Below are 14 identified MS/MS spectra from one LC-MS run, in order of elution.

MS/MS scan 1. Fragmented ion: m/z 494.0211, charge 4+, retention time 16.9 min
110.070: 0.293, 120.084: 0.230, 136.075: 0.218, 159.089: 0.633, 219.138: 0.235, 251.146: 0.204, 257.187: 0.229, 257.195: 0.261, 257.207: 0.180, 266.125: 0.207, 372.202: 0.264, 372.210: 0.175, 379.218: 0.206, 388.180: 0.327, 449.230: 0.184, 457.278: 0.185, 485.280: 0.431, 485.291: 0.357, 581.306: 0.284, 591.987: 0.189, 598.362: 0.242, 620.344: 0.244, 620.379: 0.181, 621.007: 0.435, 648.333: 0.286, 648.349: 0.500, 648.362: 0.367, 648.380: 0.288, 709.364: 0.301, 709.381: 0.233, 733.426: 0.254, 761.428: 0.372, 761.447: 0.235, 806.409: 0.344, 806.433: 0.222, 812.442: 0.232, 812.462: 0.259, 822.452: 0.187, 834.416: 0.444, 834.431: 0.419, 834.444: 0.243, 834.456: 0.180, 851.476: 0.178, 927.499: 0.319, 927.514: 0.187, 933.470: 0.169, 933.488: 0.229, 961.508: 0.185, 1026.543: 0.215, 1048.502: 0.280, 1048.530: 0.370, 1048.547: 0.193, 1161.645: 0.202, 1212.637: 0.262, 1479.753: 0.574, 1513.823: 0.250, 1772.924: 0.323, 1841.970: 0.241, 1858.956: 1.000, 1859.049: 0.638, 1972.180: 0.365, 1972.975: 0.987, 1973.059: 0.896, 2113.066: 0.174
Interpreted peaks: 219.138 [y2 +LS] | 812.462 [y7] | 927.499 [y8 +D] | 1026.543 [y9 +V] | 1212.637 [y10 +W] | 1772.924 [y14] | 485.280 [b4] | 598.362 [b5 +L] | 761.428 [b6 +Y] | 1161.645 [b9 +WVD] | 581.306 [b9++] | 1841.970 [y15-H2O] | 372.210 [b6-H2O++] | 733.426 [a6] | 1973.059 [precursor] | 372.202 [internal SQR] | 110.070 [immonium H] | 136.075 [immonium Y] | 159.089 [immonium W]
Sequence: LSQRLYWVDSKLHQLS
Estimated probability: 99%
Lower-ranked matches: n/a

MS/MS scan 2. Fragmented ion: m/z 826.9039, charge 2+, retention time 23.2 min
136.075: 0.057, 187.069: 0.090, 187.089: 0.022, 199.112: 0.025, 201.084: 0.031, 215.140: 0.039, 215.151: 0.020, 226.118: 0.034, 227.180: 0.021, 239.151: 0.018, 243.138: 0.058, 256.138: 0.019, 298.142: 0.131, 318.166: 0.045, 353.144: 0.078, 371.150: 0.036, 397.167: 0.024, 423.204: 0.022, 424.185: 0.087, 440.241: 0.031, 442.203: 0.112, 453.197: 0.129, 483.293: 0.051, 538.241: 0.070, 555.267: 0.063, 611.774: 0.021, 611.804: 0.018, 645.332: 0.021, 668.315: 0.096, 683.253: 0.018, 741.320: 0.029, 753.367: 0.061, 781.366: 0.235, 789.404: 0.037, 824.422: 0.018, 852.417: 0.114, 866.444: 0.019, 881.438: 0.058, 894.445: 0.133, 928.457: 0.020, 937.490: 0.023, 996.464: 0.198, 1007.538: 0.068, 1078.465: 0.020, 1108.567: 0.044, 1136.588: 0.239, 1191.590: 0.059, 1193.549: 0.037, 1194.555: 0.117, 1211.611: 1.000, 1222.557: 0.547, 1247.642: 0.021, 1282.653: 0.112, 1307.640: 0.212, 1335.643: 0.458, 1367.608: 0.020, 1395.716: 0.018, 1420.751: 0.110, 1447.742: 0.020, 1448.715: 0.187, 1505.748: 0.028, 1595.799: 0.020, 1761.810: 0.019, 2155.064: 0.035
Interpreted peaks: 318.166 [y3 +LEG] | 928.457 [y8] | 1211.611 [y10 +PW] | 1282.653 [y11 +A] | 371.150 [b4] | 442.203 [b5 +A] | 881.438 [b8 +PWR] | 996.464 [b9 +D] | 1222.557 [b11 +PE] | 611.774 [b11++] | 1335.643 [b12 +L] | 668.315 [b12++] | 1448.715 [b13 +L] | 789.404 [b14++ +E] | 187.069 [y2-H2O] | 1193.549 [y10-H2O] | 1194.555 [y10-NH3] | 353.144 [b4-H2O] | 424.185 [b5-H2O] | 538.241 [b10-H2O++] | 1307.640 [a12] | 201.084 [internal EA] | 215.140 [internal EL-CO] | 227.180 [internal LL] | 243.138 [internal EL] | 298.142 [internal PEA] | 440.241 [internal PWR] | 555.267 [internal PWRD] | 781.366 [internal PWRDPE]
Sequence: SGPEAPWRDPELLEG
Estimated probability: 99%
Lower-ranked matches: n/a

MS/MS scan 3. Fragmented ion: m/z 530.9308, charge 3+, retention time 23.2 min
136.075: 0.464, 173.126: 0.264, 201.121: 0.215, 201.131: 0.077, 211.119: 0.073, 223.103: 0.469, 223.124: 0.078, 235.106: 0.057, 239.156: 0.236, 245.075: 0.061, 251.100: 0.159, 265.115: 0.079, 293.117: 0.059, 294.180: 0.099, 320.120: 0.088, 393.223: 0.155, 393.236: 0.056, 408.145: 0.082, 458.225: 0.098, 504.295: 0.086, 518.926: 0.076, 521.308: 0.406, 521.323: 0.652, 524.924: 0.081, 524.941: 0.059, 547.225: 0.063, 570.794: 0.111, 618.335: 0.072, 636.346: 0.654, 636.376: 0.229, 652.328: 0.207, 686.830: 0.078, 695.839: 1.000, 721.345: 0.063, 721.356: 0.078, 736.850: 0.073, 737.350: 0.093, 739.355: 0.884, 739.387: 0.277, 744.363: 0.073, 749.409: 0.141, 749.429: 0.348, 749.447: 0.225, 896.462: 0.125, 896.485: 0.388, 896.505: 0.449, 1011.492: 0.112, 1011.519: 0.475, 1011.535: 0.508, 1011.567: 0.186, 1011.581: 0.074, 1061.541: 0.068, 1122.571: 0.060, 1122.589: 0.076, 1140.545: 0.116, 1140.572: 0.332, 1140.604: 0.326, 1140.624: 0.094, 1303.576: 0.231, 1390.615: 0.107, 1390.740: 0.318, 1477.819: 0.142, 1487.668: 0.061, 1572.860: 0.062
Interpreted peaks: 294.180 [y2 +FK] | 521.323 [y4 +AR] | 636.346 [y5 +D] | 749.429 [y6 +L] | 896.505 [y7 +F] | 1011.519 [y8 +D] | 1140.572 [y9 +E] | 570.794 [y9++] | 652.328 [y10++ +Y] | 695.839 [y11++ +S] | 739.355 [y12++ +S] | 201.121 [b2 +LS] | 504.295 [y4-NH3] | 618.335 [y5-H2O] | 1122.571 [y9-H2O] | 686.830 [y11-H2O++] | 173.126 [a2] | 524.924 [precursor-H2O+++] | 245.075 [internal ED] | 251.100 [internal SY] | 265.115 [internal YE-CO] | 293.117 [internal YE] | 408.145 [internal YED] | 136.075 [immonium Y]
Sequence: LSSYEDFLDARFK
Estimated probability: 99%
Lower-ranked matches: n/a

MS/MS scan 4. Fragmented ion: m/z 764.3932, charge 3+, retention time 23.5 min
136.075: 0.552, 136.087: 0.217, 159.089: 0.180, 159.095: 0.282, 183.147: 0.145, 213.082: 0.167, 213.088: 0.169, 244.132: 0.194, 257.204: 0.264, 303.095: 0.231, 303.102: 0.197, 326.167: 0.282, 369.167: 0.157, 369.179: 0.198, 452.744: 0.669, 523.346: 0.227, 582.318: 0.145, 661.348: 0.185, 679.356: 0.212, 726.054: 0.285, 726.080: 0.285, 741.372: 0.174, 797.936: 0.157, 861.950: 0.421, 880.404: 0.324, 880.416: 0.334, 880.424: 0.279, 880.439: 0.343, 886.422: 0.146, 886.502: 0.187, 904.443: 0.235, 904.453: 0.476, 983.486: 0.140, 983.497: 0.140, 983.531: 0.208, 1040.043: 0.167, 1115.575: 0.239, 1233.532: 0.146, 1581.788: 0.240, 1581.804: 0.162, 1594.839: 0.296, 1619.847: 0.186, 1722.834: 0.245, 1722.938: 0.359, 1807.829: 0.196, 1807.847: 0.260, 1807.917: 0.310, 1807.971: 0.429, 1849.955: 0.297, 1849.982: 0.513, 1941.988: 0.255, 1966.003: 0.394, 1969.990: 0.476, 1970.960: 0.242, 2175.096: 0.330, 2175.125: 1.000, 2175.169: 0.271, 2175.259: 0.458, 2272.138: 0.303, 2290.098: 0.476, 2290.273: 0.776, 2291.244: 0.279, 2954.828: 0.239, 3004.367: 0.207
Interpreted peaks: 661.348 [y5] | 904.453 [y7 +SR] | 452.744 [y7++] | 741.372 [y11++] | 1594.839 [y12 +L] | 797.936 [y12++] | 1722.834 [y13 +Q] | 861.950 [y13++] | 1966.003 [y15 +DK] | 983.497 [y15++] | 1040.043 [y16++ +L] | 726.054 [y17+++ +P] | 213.088 [b2 +DP] | 326.167 [b3 +L] | 136.087 [y2-NH3++] | 886.502 [y7-H2O] | 1115.575 [y9-NH3] | 679.356 [b6-H2O] | 582.318 [internal PLDKQ] | 136.075 [immonium Y] | 159.089 [immonium W]
Sequence: DPLDKQLYWIDSRQNMIR
Estimated probability: 90%
Lower-ranked matches: n/a

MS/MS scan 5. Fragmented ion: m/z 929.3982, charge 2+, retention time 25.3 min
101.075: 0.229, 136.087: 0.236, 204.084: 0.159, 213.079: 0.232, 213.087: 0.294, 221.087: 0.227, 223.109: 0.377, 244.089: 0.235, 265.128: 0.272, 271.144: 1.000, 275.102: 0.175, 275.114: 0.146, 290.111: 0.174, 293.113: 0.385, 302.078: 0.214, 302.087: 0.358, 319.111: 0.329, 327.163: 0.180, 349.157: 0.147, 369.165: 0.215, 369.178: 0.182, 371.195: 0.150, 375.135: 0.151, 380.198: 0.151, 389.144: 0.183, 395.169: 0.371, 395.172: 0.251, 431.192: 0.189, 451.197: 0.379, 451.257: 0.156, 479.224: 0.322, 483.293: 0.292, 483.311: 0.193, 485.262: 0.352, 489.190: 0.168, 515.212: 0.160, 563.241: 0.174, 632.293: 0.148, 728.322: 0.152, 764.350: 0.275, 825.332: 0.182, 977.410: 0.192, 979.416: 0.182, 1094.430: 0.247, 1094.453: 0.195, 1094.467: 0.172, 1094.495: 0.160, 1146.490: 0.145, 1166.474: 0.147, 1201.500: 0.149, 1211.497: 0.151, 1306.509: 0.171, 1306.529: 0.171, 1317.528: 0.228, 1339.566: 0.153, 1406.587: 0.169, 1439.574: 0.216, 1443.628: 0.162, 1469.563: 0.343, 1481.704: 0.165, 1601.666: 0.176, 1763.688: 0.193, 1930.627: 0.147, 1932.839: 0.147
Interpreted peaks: 764.350 [y6] | 213.087 [b2 +DP] | 489.190 [b4 +FE] | 979.416 [b8] | 1094.430 [b9 +D] | 1306.509 [b11 +PD] | 1469.563 [b12 +Y] | 371.195 [y3-H2O]
Sequence: DPFEKCMQDPDYEQL
Estimated probability: 90%
Lower-ranked matches: n/a

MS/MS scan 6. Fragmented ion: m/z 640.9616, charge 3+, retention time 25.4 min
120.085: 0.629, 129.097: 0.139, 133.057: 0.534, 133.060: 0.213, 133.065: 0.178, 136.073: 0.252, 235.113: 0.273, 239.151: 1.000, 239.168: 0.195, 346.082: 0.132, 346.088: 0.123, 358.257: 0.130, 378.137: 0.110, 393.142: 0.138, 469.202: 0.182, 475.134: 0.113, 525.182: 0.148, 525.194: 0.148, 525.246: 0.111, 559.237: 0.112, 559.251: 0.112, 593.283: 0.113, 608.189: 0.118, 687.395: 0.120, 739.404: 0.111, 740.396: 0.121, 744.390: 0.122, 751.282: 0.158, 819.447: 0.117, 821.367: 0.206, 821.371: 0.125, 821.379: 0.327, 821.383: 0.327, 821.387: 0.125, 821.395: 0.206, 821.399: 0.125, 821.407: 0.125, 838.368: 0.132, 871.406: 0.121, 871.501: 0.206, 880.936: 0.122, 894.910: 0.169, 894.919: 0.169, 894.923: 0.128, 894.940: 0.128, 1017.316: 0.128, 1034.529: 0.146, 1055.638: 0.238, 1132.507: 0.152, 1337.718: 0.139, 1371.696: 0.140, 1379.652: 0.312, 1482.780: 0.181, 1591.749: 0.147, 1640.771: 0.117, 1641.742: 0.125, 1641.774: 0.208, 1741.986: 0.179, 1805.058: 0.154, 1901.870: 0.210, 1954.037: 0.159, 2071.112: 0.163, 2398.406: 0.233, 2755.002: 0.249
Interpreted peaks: 133.060 [y1 +N] | 687.395 [b6] | 871.501 [b8 +LA] | 1379.652 [b12] | 1641.742 [b14 +FD] | 821.379 [b14++] | 894.910 [b15++ +F] | 378.137 [y3-NH3] | 525.194 [y4-NH3] | 136.073 [immonium Y]
Sequence: GKEMKLLAYDDDFDFN
Estimated probability: 90%
Lower-ranked matches: n/a

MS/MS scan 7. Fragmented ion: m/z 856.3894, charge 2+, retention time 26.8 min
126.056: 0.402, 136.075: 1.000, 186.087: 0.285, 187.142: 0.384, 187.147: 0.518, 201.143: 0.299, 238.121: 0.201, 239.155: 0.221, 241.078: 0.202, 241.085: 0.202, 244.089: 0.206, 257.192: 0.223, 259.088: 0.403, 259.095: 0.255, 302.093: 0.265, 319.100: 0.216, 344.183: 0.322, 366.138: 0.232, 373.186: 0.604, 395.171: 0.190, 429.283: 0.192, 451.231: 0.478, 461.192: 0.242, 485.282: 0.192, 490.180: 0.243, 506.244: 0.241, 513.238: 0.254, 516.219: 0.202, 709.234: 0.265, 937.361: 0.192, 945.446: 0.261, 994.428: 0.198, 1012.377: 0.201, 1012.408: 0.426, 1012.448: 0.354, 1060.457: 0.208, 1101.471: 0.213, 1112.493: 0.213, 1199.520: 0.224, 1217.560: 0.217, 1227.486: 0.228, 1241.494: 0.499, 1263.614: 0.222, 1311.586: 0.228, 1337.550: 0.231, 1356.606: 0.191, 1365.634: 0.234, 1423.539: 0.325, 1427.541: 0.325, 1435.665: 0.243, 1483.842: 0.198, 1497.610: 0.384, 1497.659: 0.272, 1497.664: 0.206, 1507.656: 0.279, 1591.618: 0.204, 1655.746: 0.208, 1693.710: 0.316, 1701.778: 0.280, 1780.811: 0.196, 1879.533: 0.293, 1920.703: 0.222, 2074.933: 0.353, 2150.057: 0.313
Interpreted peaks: 395.171 [y3 +NFD] | 1012.408 [y8] | 1497.610 [y12] | 344.183 [b3 +TIE] | 506.244 [y4-NH3] | 937.361 [y7-H2O] | 994.428 [y8-H2O] | 187.142 [a2]
Sequence: TIEENIGWMDKNFD
Estimated probability: 90%
Lower-ranked matches: n/a

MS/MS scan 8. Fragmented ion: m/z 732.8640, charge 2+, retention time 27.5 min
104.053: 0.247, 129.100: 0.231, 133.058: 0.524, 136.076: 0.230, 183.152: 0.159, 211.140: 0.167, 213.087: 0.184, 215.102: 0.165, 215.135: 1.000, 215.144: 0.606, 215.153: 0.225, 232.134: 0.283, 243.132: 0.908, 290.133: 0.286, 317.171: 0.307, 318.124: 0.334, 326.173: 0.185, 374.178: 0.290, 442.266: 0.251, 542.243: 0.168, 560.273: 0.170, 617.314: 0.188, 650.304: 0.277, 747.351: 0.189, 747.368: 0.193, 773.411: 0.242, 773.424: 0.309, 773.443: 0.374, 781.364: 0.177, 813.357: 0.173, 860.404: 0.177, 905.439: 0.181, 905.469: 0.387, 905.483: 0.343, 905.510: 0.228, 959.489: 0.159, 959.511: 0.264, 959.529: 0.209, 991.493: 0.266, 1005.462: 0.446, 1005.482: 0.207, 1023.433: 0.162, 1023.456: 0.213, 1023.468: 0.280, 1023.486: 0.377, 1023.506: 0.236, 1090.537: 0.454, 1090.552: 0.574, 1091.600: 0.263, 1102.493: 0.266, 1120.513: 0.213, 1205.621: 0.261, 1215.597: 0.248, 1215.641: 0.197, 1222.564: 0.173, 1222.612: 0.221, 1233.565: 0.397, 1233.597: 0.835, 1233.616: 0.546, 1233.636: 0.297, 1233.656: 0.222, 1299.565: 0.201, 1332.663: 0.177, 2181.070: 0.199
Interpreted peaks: 133.058 [y1 +N] | 232.134 [y2 +V] | 442.266 [y4 +PL] | 905.469 [y8] | 1222.612 [y10 +MW] | 243.132 [b2 +EI] | 374.178 [b3 +M] | 560.273 [b4 +W] | 1023.456 [b8] | 1120.513 [b9 +P] | 1233.597 [b10 +L] | 617.314 [b10++] | 1332.663 [b11 +V] | 215.102 [y2-NH3] | 542.243 [b4-H2O] | 1005.462 [b8-H2O] | 1102.493 [b9-H2O] | 1215.597 [b10-H2O] | 215.135 [a2] | 326.173 [internal DPL] | 104.053 [immonium M] | 136.076 [immonium Y]
Sequence: EIMWGYKDPLVN
Estimated probability: 99%
Lower-ranked matches: n/a

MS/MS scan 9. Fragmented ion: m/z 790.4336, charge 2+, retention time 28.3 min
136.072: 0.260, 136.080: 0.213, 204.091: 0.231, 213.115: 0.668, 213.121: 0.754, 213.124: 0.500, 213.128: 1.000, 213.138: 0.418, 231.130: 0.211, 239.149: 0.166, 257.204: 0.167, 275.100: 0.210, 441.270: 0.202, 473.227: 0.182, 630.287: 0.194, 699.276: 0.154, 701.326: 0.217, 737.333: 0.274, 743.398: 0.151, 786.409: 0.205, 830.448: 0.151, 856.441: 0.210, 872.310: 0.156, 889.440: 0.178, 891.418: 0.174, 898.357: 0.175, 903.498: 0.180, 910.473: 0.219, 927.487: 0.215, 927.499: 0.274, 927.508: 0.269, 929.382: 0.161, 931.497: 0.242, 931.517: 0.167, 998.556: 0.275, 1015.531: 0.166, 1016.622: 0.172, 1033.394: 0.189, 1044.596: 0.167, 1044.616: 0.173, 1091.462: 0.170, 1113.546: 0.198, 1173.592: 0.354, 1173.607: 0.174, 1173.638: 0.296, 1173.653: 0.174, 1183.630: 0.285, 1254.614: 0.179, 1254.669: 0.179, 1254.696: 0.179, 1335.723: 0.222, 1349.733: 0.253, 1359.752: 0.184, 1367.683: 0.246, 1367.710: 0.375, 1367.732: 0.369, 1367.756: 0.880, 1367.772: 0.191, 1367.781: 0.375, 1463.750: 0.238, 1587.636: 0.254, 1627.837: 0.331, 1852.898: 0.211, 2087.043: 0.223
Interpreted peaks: 213.124 [y2 +PP] | 701.326 [b7] | 927.499 [b9 +LI] | 998.556 [b10 +A] | 1183.630 [b12 +QG] | 1254.669 [b13 +A] | 1367.732 [b14 +I] | 910.473 [b9-NH3] | 1349.733 [b14-H2O]
Sequence: APPSYGQLIAQGAIPP
Estimated probability: 90%
Lower-ranked matches: n/a

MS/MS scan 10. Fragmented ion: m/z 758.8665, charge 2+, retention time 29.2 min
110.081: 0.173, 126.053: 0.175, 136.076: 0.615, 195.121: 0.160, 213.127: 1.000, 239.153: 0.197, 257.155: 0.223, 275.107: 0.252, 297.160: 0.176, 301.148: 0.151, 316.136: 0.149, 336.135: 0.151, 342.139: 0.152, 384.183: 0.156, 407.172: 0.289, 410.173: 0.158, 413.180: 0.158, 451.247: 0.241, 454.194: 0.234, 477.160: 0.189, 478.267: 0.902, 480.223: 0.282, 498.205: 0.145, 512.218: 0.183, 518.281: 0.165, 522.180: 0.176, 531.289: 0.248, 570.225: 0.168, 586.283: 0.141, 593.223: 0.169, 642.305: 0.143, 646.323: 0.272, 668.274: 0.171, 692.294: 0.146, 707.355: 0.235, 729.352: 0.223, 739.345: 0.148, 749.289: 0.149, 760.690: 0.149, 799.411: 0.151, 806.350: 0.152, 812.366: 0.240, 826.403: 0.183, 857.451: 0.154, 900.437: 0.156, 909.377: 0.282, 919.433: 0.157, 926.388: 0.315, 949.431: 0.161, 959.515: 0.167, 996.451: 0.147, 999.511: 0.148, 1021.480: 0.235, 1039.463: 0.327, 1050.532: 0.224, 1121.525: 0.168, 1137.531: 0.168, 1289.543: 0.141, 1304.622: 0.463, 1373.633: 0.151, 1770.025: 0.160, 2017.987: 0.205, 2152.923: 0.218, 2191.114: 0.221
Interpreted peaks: 213.127 [y2 +PP] | 478.267 [y5 +PPA] | 522.180 [b4] | 593.223 [b5 +A] | 926.388 [b8 +GYI] | 1039.463 [b9 +I] | 1304.622 [b12 +PPA] | 909.377 [b8-NH3] | 1021.480 [b9-H2O] | 136.076 [immonium Y]
Sequence: NEDYAGYIIPPAPP
Estimated probability: 90%
Lower-ranked matches: n/a

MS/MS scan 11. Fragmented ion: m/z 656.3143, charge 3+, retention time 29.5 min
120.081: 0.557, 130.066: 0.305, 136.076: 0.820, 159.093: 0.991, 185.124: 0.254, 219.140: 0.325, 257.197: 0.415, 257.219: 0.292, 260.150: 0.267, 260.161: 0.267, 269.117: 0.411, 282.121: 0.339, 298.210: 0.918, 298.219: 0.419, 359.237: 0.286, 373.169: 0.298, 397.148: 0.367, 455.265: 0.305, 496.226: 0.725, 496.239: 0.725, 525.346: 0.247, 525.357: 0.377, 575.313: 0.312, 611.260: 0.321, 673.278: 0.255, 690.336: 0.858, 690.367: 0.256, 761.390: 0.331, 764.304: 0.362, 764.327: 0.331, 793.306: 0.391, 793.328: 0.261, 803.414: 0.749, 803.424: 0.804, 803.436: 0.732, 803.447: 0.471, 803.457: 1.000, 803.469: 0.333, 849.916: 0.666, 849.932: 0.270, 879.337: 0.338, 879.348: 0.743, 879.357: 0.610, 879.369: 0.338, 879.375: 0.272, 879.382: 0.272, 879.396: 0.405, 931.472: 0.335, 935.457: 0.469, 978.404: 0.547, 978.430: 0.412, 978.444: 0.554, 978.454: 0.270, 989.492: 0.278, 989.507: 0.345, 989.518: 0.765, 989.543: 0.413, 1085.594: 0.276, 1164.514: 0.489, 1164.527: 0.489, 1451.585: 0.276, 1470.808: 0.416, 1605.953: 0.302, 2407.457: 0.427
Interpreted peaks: 269.117 [y2 +YS] | 764.327 [y7] | 879.348 [y8 +D] | 978.404 [y9 +V] | 1164.514 [y10 +W] | 690.336 [b6] | 803.424 [b7 +I] | 989.507 [b8 +W] | 849.916 [b15++] | 931.472 [b16++ +Y] | 282.121 [internal GSH] | 397.148 [internal DGSH] | 120.081 [immonium F] | 136.076 [immonium Y] | 159.093 [immonium W]
Sequence: DLKGEFIWVDGSHVDYS
Estimated probability: 90%
Lower-ranked matches: n/a

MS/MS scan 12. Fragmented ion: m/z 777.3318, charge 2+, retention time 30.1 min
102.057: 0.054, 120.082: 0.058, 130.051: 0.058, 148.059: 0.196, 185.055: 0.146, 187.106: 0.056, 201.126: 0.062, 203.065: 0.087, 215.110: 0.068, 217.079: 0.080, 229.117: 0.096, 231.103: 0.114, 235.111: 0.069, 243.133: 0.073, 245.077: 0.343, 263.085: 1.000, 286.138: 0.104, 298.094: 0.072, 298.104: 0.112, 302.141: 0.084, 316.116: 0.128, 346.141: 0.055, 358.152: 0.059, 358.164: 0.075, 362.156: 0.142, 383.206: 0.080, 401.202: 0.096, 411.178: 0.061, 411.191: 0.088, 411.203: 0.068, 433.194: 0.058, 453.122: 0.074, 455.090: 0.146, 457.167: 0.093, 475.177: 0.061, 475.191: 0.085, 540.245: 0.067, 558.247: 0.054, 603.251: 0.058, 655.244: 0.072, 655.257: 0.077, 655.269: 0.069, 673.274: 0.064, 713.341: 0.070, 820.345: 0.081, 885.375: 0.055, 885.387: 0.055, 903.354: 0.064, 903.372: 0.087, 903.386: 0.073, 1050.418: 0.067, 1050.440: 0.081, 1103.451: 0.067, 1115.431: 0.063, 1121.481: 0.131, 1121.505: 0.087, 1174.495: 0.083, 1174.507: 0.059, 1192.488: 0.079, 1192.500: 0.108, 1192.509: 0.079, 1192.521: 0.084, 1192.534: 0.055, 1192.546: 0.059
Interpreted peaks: 148.059 [y1 +E] | 263.085 [y2 +D] | 362.156 [y3 +V] | 433.194 [y4 +A] | 316.116 [b3 +EAD] | 558.247 [b5 +LE] | 673.274 [b6 +D] | 820.345 [b7 +F] | 1050.418 [b9 +TE] | 1121.481 [b10 +A] | 1192.500 [b11 +A] | 130.051 [y1-H2O] | 245.077 [y2-H2O] | 298.104 [b3-H2O] | 411.191 [b4-H2O] | 540.245 [b5-H2O] | 655.257 [b6-H2O] | 903.372 [b8-H2O] | 1103.451 [b10-H2O] | 1174.495 [b11-H2O] | 102.057 [a1] | 201.126 [internal DL-CO] | 229.117 [internal DL] | 243.133 [internal LE] | 286.138 [internal AVD] | 302.141 [internal TEA] | 358.164 [internal DLE] | 120.082 [immonium F]
Sequence: EADLEDFTEAAVDE
Estimated probability: 99%
Lower-ranked matches: n/a

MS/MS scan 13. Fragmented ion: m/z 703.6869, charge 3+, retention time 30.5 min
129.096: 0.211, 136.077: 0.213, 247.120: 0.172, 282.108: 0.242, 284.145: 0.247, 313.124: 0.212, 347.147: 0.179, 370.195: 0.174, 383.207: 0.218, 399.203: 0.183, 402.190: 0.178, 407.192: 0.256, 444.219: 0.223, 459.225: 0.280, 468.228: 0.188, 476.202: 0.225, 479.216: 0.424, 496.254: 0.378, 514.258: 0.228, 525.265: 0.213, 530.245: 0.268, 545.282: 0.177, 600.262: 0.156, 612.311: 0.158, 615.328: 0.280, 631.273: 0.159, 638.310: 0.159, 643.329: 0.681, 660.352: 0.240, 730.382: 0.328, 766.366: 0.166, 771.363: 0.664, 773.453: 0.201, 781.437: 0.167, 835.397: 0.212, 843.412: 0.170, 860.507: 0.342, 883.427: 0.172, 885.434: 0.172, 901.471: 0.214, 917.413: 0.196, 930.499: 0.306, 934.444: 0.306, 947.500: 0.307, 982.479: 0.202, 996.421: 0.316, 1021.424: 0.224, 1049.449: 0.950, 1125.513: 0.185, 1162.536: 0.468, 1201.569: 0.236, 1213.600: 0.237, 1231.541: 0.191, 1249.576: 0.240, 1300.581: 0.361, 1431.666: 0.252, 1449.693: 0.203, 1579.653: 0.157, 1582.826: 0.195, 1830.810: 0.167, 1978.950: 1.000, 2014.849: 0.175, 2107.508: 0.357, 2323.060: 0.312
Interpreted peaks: 773.453 [y8] | 860.507 [y9 +S] | 947.500 [y10 +S] | 514.258 [b5] | 771.363 [b7 +EQ] | 934.444 [b8 +Y] | 1049.449 [b9 +D] | 1162.536 [b10 +L] | 1249.576 [b11 +S] | 1449.693 [b13 +SL] | 1978.950 [b19] | 643.329 [y7-NH3] | 930.499 [y10-NH3] | 282.108 [b3-H2O] | 496.254 [b5-H2O] | 917.413 [b8-NH3] | 1231.541 [b11-H2O] | 1431.666 [b13-H2O] | 479.216 [internal YDLS] | 136.077 [immonium Y]
Sequence: DPSTLEQYDLSSLAKSEGGL-[Amidated]
Estimated probability: 90%
Lower-ranked matches: n/a

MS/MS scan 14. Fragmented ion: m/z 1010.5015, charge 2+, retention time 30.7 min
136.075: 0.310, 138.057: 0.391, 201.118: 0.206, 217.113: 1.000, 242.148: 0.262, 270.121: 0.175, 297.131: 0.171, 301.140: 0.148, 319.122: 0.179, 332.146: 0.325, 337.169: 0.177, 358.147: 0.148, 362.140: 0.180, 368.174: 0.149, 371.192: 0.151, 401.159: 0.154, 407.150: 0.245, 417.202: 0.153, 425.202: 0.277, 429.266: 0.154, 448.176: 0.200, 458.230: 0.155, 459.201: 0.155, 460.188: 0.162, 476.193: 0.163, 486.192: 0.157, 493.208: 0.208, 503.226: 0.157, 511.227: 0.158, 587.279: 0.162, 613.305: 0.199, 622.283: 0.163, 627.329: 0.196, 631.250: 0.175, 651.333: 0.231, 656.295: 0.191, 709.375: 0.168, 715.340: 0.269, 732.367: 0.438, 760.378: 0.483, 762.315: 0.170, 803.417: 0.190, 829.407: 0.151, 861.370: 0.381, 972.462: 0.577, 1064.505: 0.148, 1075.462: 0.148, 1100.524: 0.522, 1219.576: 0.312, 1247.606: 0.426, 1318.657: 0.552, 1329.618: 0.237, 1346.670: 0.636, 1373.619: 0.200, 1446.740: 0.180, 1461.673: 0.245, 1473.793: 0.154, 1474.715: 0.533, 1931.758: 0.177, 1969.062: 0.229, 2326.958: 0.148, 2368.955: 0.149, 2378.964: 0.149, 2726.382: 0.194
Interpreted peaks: 217.113 [y2 +PT] | 332.146 [y3 +D] | 613.305 [b5] | 760.378 [b6 +F] | 972.462 [b8 +PD] | 1100.524 [b9 +Q] | 1247.606 [b10 +F] | 1346.670 [b11 +V] | 1474.715 [b12 +Q] | 1329.618 [b11-NH3] | 201.118 [a2] | 1219.576 [a10] | 1318.657 [a11] | 1446.740 [a12] | 458.230 [internal QITD] | 587.279 [internal PDQFV] | 715.340 [internal PDQFVQ]
Sequence: DLNRNFPDQFVQITDPT
Estimated probability: 99%
Lower-ranked matches: n/a

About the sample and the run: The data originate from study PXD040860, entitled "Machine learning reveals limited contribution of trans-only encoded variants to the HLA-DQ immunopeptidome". The specimen is from Homo sapiens. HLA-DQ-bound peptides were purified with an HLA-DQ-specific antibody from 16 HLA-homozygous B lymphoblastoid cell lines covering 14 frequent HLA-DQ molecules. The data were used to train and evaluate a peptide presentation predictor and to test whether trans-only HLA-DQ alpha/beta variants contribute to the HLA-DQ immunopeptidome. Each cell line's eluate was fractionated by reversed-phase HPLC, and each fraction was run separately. A protease was not used on the sample before the peptides were measured. Instrument = TripleTOF 5600.